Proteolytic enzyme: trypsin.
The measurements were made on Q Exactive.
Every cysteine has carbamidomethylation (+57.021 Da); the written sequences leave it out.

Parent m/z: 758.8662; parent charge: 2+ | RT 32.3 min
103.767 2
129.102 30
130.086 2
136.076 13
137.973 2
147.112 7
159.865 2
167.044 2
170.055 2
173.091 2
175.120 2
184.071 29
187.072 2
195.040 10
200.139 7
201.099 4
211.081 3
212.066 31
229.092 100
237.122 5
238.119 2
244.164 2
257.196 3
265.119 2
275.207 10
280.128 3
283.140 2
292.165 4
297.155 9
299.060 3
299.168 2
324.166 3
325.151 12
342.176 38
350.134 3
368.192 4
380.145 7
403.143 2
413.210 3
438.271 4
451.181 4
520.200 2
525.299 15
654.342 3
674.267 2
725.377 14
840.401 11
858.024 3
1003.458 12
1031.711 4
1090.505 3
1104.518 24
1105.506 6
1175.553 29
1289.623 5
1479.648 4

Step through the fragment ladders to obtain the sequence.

The precursor appears at m/z 758.8662 with charge 2+; its neutral mass is 1515.718 Da.

In the y series, reading runs from the C-terminus and begins at water plus a proton (19.018):
y1 147.112: +128.094 = K
y2 275.207: +128.095 = K
y3 438.271: +163.064 = Y
y4 525.299: +87.028 = S
y5 654.342: +129.043 = E
y6 725.377: +71.035 = A
y7 840.401: +115.024 = D
y8 1003.458: +163.057 = Y
y9 1104.518: +101.060 = T
y10 1175.553: +71.035 = A
Interval from the last y ion to the full peptide (MH+): 341.17 = an unread stretch

b series | from N-terminus | start H+ (1.007):
b2 229.092: +228.085 = perhaps M + P, or N + N (order unknown)
b3 342.176: +113.084 = L/I
b4 413.210: +71.034 = A

Together the steps give (228.085 Da)LATYDAESYKK, with each open stretch written as its mass. Leu and Ile weigh the same, so both are written L.

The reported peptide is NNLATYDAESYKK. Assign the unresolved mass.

228.085: NN, 228.086 by calculation
Calculated mass 1515.721 Da; observed 1515.718 Da.

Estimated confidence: 0.99
Fragment annotation: 129.102 y1-H2O, 130.086 y1-NH3, 136.076 imm Y, 147.112 y1, 173.091 int. AT, 187.072 int. DA, 201.099 a2, 211.081 b2-H2O, 212.066 b2-NH3, 229.092 b2, 237.122 int. TY-CO, 257.196 y2-H2O, 265.119 int. TY, 275.207 y2, 292.165 int. YK, 299.168 int. NLA, 324.166 b3-H2O, 325.151 b3-NH3, 342.176 b3, 350.134 int. YDA, 380.145 int. TYD, 403.143 int. DAES, 413.210 b4, 438.271 y3, 451.181 int. ATYD, 525.299 y4, 654.342 y5, 725.377 y6, 840.401 y7, 1003.458 y8, 1104.518 y9, 1175.553 y10